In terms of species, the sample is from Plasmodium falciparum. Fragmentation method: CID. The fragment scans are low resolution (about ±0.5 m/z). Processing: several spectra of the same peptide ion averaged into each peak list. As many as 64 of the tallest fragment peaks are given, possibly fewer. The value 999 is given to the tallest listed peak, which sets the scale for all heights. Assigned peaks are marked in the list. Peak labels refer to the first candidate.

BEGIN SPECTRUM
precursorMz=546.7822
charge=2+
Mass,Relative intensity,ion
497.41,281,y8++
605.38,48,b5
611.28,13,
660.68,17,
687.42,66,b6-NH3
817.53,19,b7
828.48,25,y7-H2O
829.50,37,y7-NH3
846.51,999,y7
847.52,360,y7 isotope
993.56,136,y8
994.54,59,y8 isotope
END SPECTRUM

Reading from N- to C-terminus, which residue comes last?
Lysine [K].

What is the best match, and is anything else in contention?
VFDNEVIEK
Estimated confidence: 0.99
Lower-ranked matches: none in contention

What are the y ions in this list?
y7 and y8.

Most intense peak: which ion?
The identity of the m/z 846.51 peak is y7: the last 7 residues (DNEVIEK), charge 1+.